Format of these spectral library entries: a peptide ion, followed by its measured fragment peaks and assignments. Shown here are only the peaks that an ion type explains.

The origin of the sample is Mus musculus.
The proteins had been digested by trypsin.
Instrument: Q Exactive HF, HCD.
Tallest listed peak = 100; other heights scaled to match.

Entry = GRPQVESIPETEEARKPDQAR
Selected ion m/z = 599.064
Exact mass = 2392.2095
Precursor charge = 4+
m/z  Relative intensity  ion
158.093  12  y1-NH3
175.119  55  y1
197.104  16  b2-NH3
214.130  10  b2
374.215  71  y3
412.182  14  int(PDQA)
439.242  21  b4
510.316  12  a5
538.310  27  b5
586.295  27  y5
639.357  9  a6
650.833  30  y11++
667.352  40  b6
715.353  14  y12++
715.858  18  y12++ M+1
726.390  37  a7
736.375  67  b7-H2O
754.385  100  b7
763.883  81  y13++
764.384  84  y13++ M+1
839.474  63  a8
867.471  36  b8
928.458  9  y16++
Confidence: secure

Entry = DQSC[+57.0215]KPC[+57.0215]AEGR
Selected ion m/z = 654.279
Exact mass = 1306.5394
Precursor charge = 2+
m/z  Relative intensity  ion
112.087  4  immonium R-NH3
133.043  4  immonium C(cam)
158.093  5  y1-NH3
175.119  27  y1
220.075  4  int(SC[+57.0215]-CO)
226.083  6  b2-H2O
227.067  9  b2-NH3
232.141  20  y2
244.093  26  b2
248.070  8  int(SC[+57.0215])
258.091  4  int(PC[+57.0215])
289.133  11  int(C[+57.0215]K)
313.115  8  b3-H2O
314.098  4  b3-NH3
331.126  5  b3
361.183  4  y3
432.221  5  y4
458.170  7  int(PC[+57.0215]AE)
592.250  5  y5
689.305  100  y6
817.402  11  y7
977.431  8  y8
1064.464  17  y9
Confidence: secure